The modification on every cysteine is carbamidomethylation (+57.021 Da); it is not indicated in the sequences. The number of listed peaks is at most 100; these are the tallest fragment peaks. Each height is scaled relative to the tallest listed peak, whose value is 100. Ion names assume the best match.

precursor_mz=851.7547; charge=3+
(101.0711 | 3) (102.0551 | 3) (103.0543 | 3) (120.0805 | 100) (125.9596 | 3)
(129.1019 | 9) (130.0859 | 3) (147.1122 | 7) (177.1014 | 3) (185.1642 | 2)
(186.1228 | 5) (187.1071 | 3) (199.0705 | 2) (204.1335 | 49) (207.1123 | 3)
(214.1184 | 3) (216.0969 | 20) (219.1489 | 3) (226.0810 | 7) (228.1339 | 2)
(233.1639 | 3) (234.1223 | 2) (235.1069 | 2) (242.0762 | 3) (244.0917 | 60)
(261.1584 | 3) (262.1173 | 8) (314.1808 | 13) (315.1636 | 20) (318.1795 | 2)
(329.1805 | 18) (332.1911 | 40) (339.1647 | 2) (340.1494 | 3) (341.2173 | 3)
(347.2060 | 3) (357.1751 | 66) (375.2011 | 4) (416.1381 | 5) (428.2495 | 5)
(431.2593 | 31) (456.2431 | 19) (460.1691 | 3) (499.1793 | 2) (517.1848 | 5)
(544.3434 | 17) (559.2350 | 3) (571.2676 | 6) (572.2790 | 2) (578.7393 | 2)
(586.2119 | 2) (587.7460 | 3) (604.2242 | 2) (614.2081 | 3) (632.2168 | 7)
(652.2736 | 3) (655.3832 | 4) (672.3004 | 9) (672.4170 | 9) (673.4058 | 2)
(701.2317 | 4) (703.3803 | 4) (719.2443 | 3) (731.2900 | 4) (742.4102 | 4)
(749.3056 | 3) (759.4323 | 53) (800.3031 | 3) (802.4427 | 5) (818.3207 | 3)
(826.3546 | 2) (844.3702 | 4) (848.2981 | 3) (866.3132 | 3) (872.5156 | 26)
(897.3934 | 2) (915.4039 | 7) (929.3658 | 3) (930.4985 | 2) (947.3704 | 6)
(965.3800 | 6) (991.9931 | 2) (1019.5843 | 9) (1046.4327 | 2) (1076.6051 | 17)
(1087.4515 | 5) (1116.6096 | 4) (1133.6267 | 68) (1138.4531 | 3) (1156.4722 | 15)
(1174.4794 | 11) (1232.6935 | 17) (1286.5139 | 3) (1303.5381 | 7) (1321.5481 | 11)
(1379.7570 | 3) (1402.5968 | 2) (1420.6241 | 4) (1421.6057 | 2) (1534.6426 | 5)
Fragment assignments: 101.0711 is imm Q | 102.0551 is imm E | 120.0805 is imm F | 129.1019 is y1-18 | 130.0859 is y1-17 | 147.1122 is y1 | 186.1228 is y2-18 | 187.1071 is y2-17 | 204.1335 is y2 | 207.1123 is int SF-28 | 214.1184 is int VGG | 216.0969 is a2 | 226.0810 is b2-18 | 228.1339 is int VQ | 233.1639 is int FL-28 | 235.1069 is int SF | 244.0917 is b2 | 261.1584 is int FL | 262.1173 is int GGF | 314.1808 is y3-18 | 315.1636 is y3-17 | 318.1795 is int GFL | 329.1805 is a3 | 332.1911 is y3 | 339.1647 is b3-18 | 340.1494 is b3-17 | 341.2173 is int QLV | 357.1751 is b3 | 375.2011 is int GGFL | 428.2495 is y8-17(2+) | 431.2593 is y4 | 456.2431 is b4 | 544.3434 is y5 | 571.2676 is b5 | 742.4102 is y7-17 | 759.4323 is y7 | 826.3546 is b8-18 | 844.3702 is b8 | 872.5156 is y8 | 897.3934 is b9-18 | 915.4039 is b9 | 991.9931 is y20(2+) | 1019.5843 is y9 | 1076.6051 is y10 | 1087.4515 is b11 | 1116.6096 is y11-17 | 1133.6267 is y11 | 1156.4722 is b12-18 | 1174.4794 is b12 | 1232.6935 is y12 | 1303.5381 is b13-18 | 1321.5481 is b13 | 1379.7570 is y13 | 1402.5968 is b14-18 | 1420.6241 is b14
Sequence: NEIVDTN[Deamidated]GAGDSFVGGFLSQLVQGK [probable, 95%]
Mods: deamidation on N7
Monoisotopic mass: 2552.2395 Da
Precursor mass error: +1.1 ppm
Bond coverage: 19 of 24
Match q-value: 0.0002
Protein match: Adenosine kinase (AXG93_48s1130, A0A176VX86)

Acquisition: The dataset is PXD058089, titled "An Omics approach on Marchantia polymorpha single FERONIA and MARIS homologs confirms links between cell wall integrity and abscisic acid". Source species: Marchantia polymorpha. Recorded for this sample: run type: fraction series; material: thallus with rhizoids; pooled conditions: Tak-1, Tak-2, Mpfer-1, Mpmri-1; extract: strong cation exchange fractionation; fraction: SCX fraction 6. Protease for the digest: trypsin. Fragment spectra were generated by HCD and measured on Q Exactive Plus.